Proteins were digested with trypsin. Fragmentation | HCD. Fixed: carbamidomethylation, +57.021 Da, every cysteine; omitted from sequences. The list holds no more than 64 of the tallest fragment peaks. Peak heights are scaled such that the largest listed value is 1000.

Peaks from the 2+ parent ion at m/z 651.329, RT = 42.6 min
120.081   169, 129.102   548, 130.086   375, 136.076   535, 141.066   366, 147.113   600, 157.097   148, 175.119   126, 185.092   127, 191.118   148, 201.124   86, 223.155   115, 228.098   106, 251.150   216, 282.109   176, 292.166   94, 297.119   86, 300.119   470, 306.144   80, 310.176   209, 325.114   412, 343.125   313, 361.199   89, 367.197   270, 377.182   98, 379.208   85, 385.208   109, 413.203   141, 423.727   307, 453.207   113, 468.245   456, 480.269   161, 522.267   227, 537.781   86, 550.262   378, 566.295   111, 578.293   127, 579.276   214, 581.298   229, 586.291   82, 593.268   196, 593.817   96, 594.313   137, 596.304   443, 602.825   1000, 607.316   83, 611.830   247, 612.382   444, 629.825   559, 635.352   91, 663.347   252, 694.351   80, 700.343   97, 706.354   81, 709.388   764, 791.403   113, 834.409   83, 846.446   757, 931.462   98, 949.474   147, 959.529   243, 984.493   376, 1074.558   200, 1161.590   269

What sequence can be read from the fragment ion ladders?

With a charge of 2+, the precursor at m/z 651.329 amounts to 1300.643 Da as a neutral molecule.

y fragments, read from the C-terminus, starting with one water and one proton (19.018):
y1 147.113: +128.095 = K
y2 310.176: +163.063 = Y
y3 367.197: +57.021 = G
y4 468.245: +101.048 = T
y5 596.304: +128.059 = Q
y6 709.388: +113.084 = L/I
y7 846.446: +137.058 = H
y8 959.529: +113.083 = L/I
y9 1074.558: +115.029 = D
y10 1161.590: +87.032 = S
From the final y ion to the whole peptide (MH+): 140.06 = P with the terminal +43.01

The b series is read from the N-terminus and starts from a proton (1.007):
b1 141.066: +140.059 = P with the terminal +43.01
b2 228.098: +87.032 = S
b3 343.125: +115.027 = D
b5 593.268: +250.143 = a gap consistent with H + L/I
b6 706.354: +113.086 = L/I
b7 834.409: +128.055 = Q

The matching peptide is [Carbamyl]-PSDLHLQTGYK; 1300.641 Da is its calculated mass. The masses do not tell L from I, so that choice is not read from the ladders.

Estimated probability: 0.99
Matched peaks:
129.10	y1-H2O
130.09	y1-NH3
136.08	Imm-Y
141.07	b1
147.11	y1
223.16	internal LH-CO
228.10	b2
251.15	internal LH
292.17	y2-H2O
310.18	y2
325.11	b3-H2O
343.13	b3
367.20	y3
379.21	internal HLQ
423.73	y7++
453.21	internal SDLH
468.25	y4
480.27	y8++
537.78	y9++
578.29	y5-H2O
579.28	y5-NH3
581.30	y10++
593.27	b5
596.30	y5
706.35	b6
709.39	y6
834.41	b7
846.45	y7
959.53	y8
1074.56	y9
1161.59	y10